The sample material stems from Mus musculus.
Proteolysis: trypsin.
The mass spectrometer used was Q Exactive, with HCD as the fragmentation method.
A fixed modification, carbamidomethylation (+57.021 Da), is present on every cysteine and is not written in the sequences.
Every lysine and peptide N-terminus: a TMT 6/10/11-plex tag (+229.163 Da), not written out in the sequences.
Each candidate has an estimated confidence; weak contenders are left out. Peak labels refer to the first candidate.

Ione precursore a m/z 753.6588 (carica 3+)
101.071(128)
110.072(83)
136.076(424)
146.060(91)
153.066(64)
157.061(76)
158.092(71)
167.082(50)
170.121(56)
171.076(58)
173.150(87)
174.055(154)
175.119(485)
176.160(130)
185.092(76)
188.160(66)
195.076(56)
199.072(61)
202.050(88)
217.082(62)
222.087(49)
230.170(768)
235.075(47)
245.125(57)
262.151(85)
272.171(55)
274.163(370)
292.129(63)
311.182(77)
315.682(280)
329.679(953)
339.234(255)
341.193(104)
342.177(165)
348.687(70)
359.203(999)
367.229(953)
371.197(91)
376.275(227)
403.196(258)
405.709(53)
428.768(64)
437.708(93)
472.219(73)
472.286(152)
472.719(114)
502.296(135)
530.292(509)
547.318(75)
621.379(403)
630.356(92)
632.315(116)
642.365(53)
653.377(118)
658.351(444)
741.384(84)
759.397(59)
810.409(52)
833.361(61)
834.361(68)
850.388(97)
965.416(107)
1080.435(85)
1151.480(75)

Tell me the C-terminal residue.
It is arginine (R).

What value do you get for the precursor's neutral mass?
2257.955 Da, obtained as 3 × (m/z − 1.00728).

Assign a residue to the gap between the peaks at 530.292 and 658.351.
For a gap of 128.059, the match is glutamine (Q), with residue mass 128.059.

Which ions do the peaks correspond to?
175.119 y1 +R, 262.151 y2 +S, 359.203 y3 +P, 472.286 y4 +I, 632.315 y5 +C, 850.388 y6 +W[Dioxidation], 965.416 y7 +D, 1080.435 y8 +D, 1151.480 y9 +A, 367.229 b1 +H, 530.292 b2 +Y, 658.351 b3 +Q, 329.679 b3^2, 403.196 b4^2 +M[Oxidation], 158.092 y1-17, 245.125 y2-17, 341.193 y3-18, 342.177 y3-17, 833.361 y6-17, 741.384 b4-64, 437.708 b5-18^2, 339.234 a1, 502.296 a2, 630.356 a3, 167.082 int(PS-18), 185.092 int(PS), 199.072 int(SE-18), 217.082 int(SE), 235.075 int(M[Oxidation]S), 292.129 int(YQ), 101.071 immonium Q, 110.072 immonium H, 136.076 immonium Y, 230.170 whole tag

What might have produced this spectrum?
HYQM[Oxidation]SSEADDW[Dioxidation]CIPSR
Estimated probability: 0.90

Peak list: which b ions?
b1, b2, b3 and b4.

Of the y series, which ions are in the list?
y1, y2, y3, y4, y5, y6, y7, y8 and y9.

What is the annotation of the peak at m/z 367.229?
m/z 367.229: b1, the first residue (H), charge 1+.

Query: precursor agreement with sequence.
Since the calculated m/z is 753.6597, the error works out to -1.1 ppm.